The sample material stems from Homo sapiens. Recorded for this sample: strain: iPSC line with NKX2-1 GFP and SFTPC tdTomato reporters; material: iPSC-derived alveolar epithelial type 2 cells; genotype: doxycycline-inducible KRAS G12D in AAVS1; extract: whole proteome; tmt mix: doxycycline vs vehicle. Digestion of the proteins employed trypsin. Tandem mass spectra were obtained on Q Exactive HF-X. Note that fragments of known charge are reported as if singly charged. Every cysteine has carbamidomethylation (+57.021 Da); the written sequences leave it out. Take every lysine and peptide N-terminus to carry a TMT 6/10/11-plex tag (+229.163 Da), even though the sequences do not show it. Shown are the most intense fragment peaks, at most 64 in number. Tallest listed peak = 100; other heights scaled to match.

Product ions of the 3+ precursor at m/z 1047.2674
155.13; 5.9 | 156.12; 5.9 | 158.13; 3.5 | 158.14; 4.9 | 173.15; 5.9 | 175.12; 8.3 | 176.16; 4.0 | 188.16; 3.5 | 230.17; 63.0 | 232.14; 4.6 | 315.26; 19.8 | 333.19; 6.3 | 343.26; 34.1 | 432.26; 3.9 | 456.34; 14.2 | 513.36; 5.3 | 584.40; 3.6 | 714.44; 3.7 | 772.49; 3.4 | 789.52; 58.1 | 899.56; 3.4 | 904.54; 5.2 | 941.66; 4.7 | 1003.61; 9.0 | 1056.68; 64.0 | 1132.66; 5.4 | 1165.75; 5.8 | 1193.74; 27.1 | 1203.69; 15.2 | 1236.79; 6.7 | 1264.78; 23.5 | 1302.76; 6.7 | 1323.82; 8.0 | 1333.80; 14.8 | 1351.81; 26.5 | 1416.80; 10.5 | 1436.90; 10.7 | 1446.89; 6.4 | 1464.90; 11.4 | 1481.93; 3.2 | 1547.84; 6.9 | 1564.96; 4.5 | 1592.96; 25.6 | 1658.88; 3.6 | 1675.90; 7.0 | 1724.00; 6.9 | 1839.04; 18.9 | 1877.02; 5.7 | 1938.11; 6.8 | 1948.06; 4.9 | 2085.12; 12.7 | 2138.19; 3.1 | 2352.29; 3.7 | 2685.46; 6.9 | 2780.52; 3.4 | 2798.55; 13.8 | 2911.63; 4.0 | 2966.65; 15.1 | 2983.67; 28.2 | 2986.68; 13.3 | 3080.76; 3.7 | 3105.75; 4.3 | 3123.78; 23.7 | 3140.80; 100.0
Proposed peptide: IIGAKDHASIQMNVAEVDKVTGR
Reliability: near certain
Elemental formula: C128[13C]12H238N35[15N]3O40S
Calculated monoisotopic mass: 3138.7792 Da
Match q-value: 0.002
Source protein: Small ribosomal subunit protein eS21 (RPS21, P63220)
Position in protein: 23-45
Measured neutral mass: 3138.780 Da
Stretches of unproven order: none
Ion assignments: y1 at 175.12 | cleaved tag at 230.17 | y2 at 232.14 | a1 at 315.26 | y3 at 333.19 | b1 at 343.26 | y4 at 432.26 | b2 at 456.34 | b3 at 513.36 | b4 at 584.40 | y5-17 at 772.49 | y5 at 789.52 | y6 at 904.54 | b5 at 941.66 | y7 at 1003.61 | b6 at 1056.68 | y8 at 1132.66 | a7 at 1165.75 | b7 at 1193.74 | y9 at 1203.69 | a8 at 1236.79 | b8 at 1264.78 | y10 at 1302.76 | a9 at 1323.82 | b9-18 at 1333.80 | b9 at 1351.81 | y11 at 1416.80 | a10 at 1436.90 | b10-18 at 1446.89 | b10 at 1464.90 | y12 at 1547.84 | a11 at 1564.96 | b11 at 1592.96 | y13-17 at 1658.88 | y13 at 1675.90 | b12 at 1724.00 | y22-17 at 2780.52